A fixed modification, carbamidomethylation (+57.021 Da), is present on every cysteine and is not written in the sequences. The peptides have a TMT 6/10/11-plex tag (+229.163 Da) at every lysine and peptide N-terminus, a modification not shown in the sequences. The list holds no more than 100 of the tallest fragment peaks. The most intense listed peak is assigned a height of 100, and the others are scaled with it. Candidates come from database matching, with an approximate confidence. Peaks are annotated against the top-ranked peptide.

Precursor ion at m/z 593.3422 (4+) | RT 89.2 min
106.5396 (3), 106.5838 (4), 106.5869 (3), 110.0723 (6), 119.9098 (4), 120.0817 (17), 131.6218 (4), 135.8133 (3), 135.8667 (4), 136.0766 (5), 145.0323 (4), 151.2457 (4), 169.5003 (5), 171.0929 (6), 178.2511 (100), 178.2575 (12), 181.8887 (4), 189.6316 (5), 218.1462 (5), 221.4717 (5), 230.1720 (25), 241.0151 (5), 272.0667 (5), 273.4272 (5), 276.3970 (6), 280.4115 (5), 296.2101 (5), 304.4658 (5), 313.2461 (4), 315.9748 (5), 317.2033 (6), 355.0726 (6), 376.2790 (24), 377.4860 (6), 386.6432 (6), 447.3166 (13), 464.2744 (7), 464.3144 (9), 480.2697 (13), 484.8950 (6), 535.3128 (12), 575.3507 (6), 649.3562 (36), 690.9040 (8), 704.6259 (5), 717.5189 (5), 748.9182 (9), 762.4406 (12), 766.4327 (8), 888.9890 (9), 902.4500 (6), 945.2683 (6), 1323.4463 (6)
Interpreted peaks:
- y(1) +K, 376.28
- y(2) +A, 447.32
- y(5) +GDF, 766.43
- y(8)++ +KQE, 690.90
- b(2) +AY, 464.27
- b(3) +A, 535.31
- b(4) +N, 649.36
- b(5) +L, 762.44
- b(12)++, 888.99
- imm F, 120.08
- imm Y, 136.08
- cleaved tag, 230.17
ID: AYANLIDKQEGDFAK 0.99
Precursor error: +8.3 ppm; Share of listed intensity explained: 35%; Bonds covered: 9 of 14; Protein: Uncharacterized protein (Dhaf_0992, B8FYG5); Taxon: Desulfitobacterium hafniense; Order taken from the database: A1-Y2, I6-D7, K8-E10, G11-D12

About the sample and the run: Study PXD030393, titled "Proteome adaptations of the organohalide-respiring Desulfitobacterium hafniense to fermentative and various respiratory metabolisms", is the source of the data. Source species: Desulfitobacterium hafniense DCB-2. Experimental condition: strain: DCB-2; material: cells; extract: OFF-Gel peptide fraction; fraction: 03. Proteins were proteolysed with trypsin. The mass spectrometer used was Orbitrap Fusion Lumos, with HCD as the fragmentation method.